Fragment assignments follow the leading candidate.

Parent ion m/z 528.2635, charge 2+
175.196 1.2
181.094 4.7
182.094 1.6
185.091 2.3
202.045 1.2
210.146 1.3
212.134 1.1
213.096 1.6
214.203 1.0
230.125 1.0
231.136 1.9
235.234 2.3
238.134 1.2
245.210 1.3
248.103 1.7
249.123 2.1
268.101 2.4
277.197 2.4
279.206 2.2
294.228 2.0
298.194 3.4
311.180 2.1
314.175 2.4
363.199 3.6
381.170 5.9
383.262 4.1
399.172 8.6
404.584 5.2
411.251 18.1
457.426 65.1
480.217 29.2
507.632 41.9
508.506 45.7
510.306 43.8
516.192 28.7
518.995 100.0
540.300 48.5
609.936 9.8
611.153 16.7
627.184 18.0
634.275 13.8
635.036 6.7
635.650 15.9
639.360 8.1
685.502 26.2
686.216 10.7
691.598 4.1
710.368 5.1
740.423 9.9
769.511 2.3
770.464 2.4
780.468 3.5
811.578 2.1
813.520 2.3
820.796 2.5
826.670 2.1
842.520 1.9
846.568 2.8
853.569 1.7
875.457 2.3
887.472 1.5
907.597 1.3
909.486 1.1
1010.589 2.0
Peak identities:
y3	411.25
y4	540.30
y5	639.36
y6	740.42
y5-18^2	311.18
y8-17	909.49
Top candidate: EGETVEPYK[+4.0251]
ID confidence: likely
Runners-up: none
Observed mass: 1054.512 Da

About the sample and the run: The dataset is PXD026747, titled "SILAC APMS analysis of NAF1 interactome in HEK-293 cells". Sample source (organism): Homo sapiens. The sample: strain: Flp-In T-REx 293; material: cells; time: 3 h induction. Protease used: trypsin. Data were collected on LTQ Orbitrap Elite. Note that fragments of known charge are reported as if singly charged.